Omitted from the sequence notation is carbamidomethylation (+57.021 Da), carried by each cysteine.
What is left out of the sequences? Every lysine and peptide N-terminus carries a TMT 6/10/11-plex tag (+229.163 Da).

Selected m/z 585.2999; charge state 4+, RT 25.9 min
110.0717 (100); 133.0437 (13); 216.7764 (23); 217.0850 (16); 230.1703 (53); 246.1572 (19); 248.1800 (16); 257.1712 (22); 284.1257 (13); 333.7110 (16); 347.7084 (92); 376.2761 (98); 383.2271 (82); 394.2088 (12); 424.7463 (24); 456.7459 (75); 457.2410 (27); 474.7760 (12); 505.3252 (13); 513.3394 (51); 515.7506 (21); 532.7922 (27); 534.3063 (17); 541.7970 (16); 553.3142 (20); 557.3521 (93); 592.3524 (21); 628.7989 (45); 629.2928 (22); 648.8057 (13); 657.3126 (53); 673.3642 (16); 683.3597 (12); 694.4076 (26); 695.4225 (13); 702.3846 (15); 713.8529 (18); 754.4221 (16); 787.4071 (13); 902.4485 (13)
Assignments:
* 376.2761 = y1 +K
* 513.3394 = y2 +H
* 257.1712 = y2(2+)
* 673.3642 = y3 +C
* 787.4071 = y4 +N
* 394.2088 = y4(2+)
* 515.7506 = y7(2+) +GAD
* 628.7989 = y9(2+) +PE
* 657.3126 = y10(2+) +G
* 713.8529 = y11(2+) +I
* 557.3521 = b3 +VLD
* 694.4076 = b4 +H
* 347.7084 = b4(2+)
* 383.2271 = b5(2+) +A
* 456.7459 = b6(2+) +M[+15.9949]
* 541.7970 = b8(2+) +IG
* 683.3597 = b11(2+) +PEG
* 532.7922 = b8-H2O(2+)
* 284.1257 = int(GPE)
* 110.0717 = imm(H)
* 133.0437 = imm(C(cam))
* 230.1703 = intact tag
What it could be:
  VLDHAM[+15.9949]IGPEGADNCHK: high, 99%
Modified residues: oxidation on M6
Elemental formula: C93[13C]8H162N26[15N]2O31S2
Protein: Beta-catenin-like protein 1 (Ctnnbl1, Q4V8K2)
Taxon: Rattus norvegicus

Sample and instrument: Biological source: Rattus norvegicus. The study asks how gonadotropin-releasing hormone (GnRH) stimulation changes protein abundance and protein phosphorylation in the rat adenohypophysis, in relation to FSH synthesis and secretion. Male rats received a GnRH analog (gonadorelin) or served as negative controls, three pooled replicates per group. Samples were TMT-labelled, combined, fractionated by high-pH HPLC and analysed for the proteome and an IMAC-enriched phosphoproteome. Sample conditions: material: adenohypophysis; multiplexed conditions: negative control and GnRH (gonadorelin) treated. The sample was digested using trypsin. Data were collected with HCD fragmentation on Q Exactive HF.